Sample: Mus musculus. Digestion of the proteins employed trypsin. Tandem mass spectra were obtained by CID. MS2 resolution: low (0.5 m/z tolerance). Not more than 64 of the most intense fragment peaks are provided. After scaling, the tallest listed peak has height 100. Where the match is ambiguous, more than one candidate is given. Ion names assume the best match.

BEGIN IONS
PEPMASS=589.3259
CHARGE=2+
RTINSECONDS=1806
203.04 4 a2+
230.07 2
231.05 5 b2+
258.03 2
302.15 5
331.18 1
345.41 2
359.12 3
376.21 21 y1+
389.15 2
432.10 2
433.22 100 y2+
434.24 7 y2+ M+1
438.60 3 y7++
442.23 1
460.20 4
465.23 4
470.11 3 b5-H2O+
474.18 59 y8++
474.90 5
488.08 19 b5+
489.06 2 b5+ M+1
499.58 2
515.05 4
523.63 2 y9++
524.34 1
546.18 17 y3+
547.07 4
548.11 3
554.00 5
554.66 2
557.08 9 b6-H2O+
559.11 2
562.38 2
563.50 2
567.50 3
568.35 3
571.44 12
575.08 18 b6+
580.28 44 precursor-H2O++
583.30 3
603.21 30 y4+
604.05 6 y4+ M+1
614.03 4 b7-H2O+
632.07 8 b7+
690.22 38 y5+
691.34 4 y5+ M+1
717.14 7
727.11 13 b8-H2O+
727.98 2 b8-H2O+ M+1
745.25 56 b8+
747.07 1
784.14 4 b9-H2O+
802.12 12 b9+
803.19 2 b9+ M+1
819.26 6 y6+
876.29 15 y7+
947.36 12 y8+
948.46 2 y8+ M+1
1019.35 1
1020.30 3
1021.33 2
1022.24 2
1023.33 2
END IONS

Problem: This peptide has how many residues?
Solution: It contains 10 residues.

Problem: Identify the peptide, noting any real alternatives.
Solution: MVAGESGLGK[TMT6plex] 0.99

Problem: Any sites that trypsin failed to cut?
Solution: There are none.

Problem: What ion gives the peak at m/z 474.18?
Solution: Assignment for m/z 474.18: y8++, i.e. the last 8 residues (AGESGLGK), charge 2+.